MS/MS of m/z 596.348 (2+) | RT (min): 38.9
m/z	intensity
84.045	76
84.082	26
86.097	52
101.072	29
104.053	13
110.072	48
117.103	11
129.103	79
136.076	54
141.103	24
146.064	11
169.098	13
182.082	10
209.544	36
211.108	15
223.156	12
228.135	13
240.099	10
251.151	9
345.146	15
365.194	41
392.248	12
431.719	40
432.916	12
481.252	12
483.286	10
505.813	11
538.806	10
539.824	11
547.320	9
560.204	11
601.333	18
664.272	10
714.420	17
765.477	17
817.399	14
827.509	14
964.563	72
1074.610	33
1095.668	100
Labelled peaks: 182.082 y1, 345.146 y2, 601.333 y4, 714.420 y5, 827.509 y6, 964.563 y7, 228.135 b2, 365.194 b3, 505.813 b8²⁺, 211.108 b2-NH3, 84.045 Q-NH3 immonium, 84.082 K-NH3 immonium, 86.097 L/I immonium, 101.072 Q immonium, 110.072 H immonium, 136.076 Y immonium
Putative peptide: VQHILKKYY
Reliability: very high
Modified residues: none; Molecular formula: C58H90N14O13; Theoretical neutral mass: 1190.6812 Da; Backbone bonds with an ion: 6 of 8; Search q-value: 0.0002; Protein: Receptor-transporting protein 4 (RTP4, Q96DX8); Location: 119-127; Taxon: Homo sapiens; Observed mass: 1190.681 Da

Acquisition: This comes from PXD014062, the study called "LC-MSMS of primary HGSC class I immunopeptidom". Species sampled: Homo sapiens. The sample: material: ovarian tumor tissue; clinical group: high-grade serous ovarian carcinoma; extract: MHC class I immunoprecipitated peptides (W6/32). Peptides analyzed as is, no protease digest. The spectra were recorded on Q Exactive HF.